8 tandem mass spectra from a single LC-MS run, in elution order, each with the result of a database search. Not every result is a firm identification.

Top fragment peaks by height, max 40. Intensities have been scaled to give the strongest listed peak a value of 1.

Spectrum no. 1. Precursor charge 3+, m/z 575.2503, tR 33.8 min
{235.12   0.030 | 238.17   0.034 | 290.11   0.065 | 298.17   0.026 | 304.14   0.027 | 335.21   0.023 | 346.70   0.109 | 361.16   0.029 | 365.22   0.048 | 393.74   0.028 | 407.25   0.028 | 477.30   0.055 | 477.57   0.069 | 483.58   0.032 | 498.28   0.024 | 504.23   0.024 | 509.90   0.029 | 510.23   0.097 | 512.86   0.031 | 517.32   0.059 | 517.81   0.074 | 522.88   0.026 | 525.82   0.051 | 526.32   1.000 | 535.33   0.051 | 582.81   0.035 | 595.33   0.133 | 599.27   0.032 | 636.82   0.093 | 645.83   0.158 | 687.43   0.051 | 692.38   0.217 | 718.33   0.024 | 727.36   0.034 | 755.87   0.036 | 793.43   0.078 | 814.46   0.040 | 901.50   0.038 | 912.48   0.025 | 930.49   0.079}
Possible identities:
- DGYGS(ph)PHHTPPYGPR(+6) [99%]
Assigned peaks:
298.17: y5^2
335.21: y3
346.70: y6^2
498.28: y4
582.81: y10^2
595.33: y5
645.83: y12-H3PO4^2
692.38: y6
727.36: y13-H3PO4^2
755.87: y14-H3PO4^2
793.43: y7
912.48: y8-H2O
930.49: y8

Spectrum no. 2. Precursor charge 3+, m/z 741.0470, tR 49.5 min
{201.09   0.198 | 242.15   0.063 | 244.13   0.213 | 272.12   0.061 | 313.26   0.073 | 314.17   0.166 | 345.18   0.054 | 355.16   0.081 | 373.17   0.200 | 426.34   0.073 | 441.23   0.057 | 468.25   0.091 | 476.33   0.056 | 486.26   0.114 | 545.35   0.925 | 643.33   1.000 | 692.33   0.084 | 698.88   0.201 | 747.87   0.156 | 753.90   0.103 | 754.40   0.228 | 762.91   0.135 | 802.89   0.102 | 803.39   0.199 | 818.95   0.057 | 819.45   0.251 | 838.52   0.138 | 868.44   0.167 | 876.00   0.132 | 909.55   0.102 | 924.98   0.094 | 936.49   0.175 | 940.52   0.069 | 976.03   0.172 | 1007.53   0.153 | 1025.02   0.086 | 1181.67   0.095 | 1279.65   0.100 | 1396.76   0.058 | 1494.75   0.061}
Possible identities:
- TAAELLQSQGSQAGGS(ph)QTLK(+4)R(+6) [70%]
- TAAELLQSQGSQAGGSQT(ph)LK(+4)R(+6) [25%]
Positional isomers that this scan does not fully resolve.
Assigned peaks (top candidate):
201.09: internal AE
242.15: internal LQ
244.13: b3
272.12: internal AAE
313.26: y2
314.17: internal AEL
345.18: a4
355.16: b4-H2O
373.17: b4
426.34: y3
468.25: b5-H2O
486.26: b5
698.88: y14-H3PO4^2
747.87: y14^2
762.91: y15-H3PO4^2
802.89: y15-H2O^2
803.39: y15-NH3^2
819.45: y16-H3PO4^2
838.52: y8-H3PO4
868.44: y16^2
876.00: y17-H3PO4^2
909.55: y9-H3PO4
924.98: y17^2
936.49: y8
940.52: y18-H3PO4^2
976.03: y19-H3PO4^2
1007.53: y9
1025.02: y19^2
1181.67: y12-H3PO4
1279.65: y12
1396.76: y14-H3PO4
1494.75: y14

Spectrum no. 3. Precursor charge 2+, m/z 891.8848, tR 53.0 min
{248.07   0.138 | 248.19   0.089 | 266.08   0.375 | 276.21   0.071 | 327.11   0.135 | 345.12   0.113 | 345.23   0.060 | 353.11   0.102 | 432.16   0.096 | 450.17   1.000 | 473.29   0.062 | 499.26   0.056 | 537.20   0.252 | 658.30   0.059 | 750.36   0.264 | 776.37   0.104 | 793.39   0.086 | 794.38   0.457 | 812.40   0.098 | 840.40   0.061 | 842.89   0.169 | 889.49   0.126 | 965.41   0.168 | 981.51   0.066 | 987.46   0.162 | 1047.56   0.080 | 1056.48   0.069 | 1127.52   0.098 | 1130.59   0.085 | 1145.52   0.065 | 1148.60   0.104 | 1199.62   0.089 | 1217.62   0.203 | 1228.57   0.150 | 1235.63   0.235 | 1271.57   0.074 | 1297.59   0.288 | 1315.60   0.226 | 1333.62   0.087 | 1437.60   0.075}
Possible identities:
- R(+6)LS(ph)QSSLESATSPSC(cam)S [90%]
- R(+6)LSQS(ph)SLESATSPSC(cam)S [5%]
Positional isomers that this scan does not fully resolve.
Assigned peaks (top candidate):
248.07: y2-H2O
266.08: y2
276.21: b2
327.11: internal PSC(cam)-H2O
345.12: internal PSC(cam)
345.23: b3-H3PO4
353.11: y3
432.16: y4-H2O
450.17: y4
473.29: b4-H3PO4
537.20: y5
658.30: b5
840.40: b7-H2O
842.89: precursor-H3PO4^2
889.49: b8-H3PO4
987.46: b8
1047.56: b10-H3PO4
1056.48: b9-H2O
1127.52: b10-H2O
1145.52: b10
1148.60: b11-H3PO4
1228.57: b11-H2O
1235.63: b12-H3PO4
1315.60: b12-H2O
1333.62: b12

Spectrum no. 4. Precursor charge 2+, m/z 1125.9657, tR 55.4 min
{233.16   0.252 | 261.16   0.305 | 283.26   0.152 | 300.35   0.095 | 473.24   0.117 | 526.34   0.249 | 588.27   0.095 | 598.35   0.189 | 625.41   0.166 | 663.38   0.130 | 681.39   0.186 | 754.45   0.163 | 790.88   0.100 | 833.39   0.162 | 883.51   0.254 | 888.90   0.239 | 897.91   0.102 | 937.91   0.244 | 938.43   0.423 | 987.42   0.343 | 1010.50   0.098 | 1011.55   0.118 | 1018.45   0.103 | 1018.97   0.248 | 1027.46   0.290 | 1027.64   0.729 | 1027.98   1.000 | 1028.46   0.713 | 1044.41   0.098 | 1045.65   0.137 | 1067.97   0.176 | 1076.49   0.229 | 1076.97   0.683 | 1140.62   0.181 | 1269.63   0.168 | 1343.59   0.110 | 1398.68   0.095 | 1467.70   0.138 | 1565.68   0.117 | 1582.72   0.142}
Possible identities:
- FLET(ph)DS(ph)EEEQEEVNEK(+4)K(+4) [99%]
Assigned peaks:
233.16: a2
261.16: b2
283.26: y2
473.24: b4-H3PO4
526.34: y4
588.27: b5-H3PO4
625.41: y5
754.45: y6
883.51: y7
1011.55: y8
1076.97: precursor-H3PO4^2
1140.62: y9
1269.63: y10
1398.68: y11
1467.70: y12-H3PO4
1565.68: y12
1582.72: y13-H3PO4

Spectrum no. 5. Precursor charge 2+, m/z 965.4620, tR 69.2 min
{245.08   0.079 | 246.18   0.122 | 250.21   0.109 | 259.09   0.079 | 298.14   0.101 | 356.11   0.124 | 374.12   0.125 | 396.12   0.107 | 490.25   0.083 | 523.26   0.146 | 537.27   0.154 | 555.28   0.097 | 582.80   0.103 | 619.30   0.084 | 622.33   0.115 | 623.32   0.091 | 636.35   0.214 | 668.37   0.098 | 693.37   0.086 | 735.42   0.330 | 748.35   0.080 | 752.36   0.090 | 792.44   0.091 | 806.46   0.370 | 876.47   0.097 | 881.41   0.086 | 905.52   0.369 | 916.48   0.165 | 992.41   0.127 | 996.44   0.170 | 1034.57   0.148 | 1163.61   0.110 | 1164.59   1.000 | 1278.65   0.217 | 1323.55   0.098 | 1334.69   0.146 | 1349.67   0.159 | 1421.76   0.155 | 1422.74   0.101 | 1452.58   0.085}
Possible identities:
- S(ph)VELSGLPSTSQQHFAR(+6) [90%]
Assigned peaks:
298.14: b3-H3PO4
396.12: b3
555.28: b6-H3PO4
582.80: y10^2
668.37: b7-H3PO4
916.48: precursor-H3PO4^2
1164.59: y10
1334.69: y12

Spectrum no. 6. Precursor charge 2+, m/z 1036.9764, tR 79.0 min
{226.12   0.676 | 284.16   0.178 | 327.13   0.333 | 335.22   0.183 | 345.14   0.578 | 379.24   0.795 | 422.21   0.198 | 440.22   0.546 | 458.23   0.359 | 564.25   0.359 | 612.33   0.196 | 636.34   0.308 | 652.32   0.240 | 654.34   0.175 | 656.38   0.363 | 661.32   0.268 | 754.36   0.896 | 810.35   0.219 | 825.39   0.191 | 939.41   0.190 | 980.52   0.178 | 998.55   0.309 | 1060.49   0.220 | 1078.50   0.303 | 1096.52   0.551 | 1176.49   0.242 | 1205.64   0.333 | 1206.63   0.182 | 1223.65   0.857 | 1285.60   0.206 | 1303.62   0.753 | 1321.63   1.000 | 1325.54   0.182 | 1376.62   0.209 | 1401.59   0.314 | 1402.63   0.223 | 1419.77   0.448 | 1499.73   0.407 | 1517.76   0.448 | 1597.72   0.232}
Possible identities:
- SSS(ph)TLPVPQPSSAPPT(ph)PTR(+6) [35%]
- S(ph)SSTLPVPQPSSAPPT(ph)PTR(+6) [30%]
- SS(ph)STLPVPQPSSAPPT(ph)PTR(+6) [15%]
- SSST(ph)LPVPQPSSAPPT(ph)PTR(+6) [10%]
Positional isomers that this scan does not fully resolve.
Assigned peaks (top candidate):
226.12: internal PQ
345.14: b4-H3PO4
379.24: y3
440.22: internal PSSAP
458.23: b5-H3PO4
612.33: y12-H3PO4^2
652.32: y12-H2O^2
654.34: b7-H3PO4
656.38: y6-H3PO4
661.32: y12^2
754.36: y6
825.39: y7
998.55: y10-H3PO4
1078.50: y10-H2O
1096.52: y10
1223.65: y12-H3PO4
1303.62: y12-H2O
1321.63: y12
1419.77: y14-H3PO4
1499.73: y14-H2O
1517.76: y14

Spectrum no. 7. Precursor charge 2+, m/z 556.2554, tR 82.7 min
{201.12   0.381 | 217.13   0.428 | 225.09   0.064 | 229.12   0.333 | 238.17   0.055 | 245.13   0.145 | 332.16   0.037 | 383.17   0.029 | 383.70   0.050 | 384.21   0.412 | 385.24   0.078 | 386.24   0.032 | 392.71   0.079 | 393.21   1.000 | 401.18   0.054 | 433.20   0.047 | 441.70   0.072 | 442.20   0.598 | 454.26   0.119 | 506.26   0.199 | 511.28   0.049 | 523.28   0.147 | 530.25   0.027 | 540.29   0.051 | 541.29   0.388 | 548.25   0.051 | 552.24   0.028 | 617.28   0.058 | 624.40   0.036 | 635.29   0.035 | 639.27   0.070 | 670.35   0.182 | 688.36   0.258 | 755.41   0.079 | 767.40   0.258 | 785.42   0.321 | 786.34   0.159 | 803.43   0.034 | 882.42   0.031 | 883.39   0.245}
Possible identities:
- LDPFSS(ph)FSK(+4) [95%]
Assigned peaks:
201.12: a2
217.13: internal PF-CO
229.12: b2
238.17: y2
245.13: internal PF
332.16: internal PFS
385.24: y3
393.21: y7-H3PO4^2
433.20: y7-H2O^2
442.20: y7^2
454.26: y4-H3PO4
541.29: y5-H3PO4
552.24: y4
639.27: y5
688.36: y6-H3PO4
785.42: y7-H3PO4
786.34: y6
883.39: y7

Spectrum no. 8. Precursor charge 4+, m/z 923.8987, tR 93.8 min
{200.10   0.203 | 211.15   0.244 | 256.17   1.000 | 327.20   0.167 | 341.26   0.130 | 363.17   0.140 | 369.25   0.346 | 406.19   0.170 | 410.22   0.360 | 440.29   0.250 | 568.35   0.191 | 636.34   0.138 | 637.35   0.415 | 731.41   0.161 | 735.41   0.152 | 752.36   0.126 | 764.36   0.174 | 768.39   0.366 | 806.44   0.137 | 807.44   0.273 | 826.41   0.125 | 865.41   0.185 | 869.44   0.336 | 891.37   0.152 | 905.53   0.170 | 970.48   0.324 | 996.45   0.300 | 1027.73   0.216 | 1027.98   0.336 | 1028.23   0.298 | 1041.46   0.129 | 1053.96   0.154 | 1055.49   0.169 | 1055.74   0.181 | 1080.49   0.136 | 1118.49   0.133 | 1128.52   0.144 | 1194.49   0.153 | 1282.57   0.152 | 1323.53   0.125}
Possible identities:
- AALLAQYADVTDEEDEADEK(+4)DDSGAT(ph)TM(ox)NIGSDK(+4) [25%]
- AALLAQYADVTDEEDEADEK(+4)DDS(ph)GATTM(ox)NIGSDK(+4) [15%]
- AALLAQYADVT(ph)DEEDEADEK(+4)DDSGATTM(ox)NIGSDK(+4) [10%]
- AALLAQYADVTDEEDEADEK(+4)DDSGATT(ph)M(ox)NIGSDK(+4) [5%]
Positional isomers that this scan does not fully resolve.
Assigned peaks (top candidate):
256.17: b3
341.26: a4
363.17: internal AQY
369.25: b4
410.22: y4
440.29: b5
568.35: b6
637.35: y6
731.41: b7
1194.49: y11

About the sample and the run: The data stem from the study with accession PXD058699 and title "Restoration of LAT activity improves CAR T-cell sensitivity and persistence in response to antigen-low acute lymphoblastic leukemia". Sample from Homo sapiens. Recorded for this sample: strain: Jurkat (CD22BBz CAR clone) co-incubated with NALM6; material: cells; time: 15 min co-incubation; extract: phosphopeptides (TiO2 and Fe-NTA enrichment); fraction: high pH fraction 6. Digestion of the proteins employed trypsin. The peptide ions were fragmented by HCD; the mass spectrometer was Q Exactive HF-X.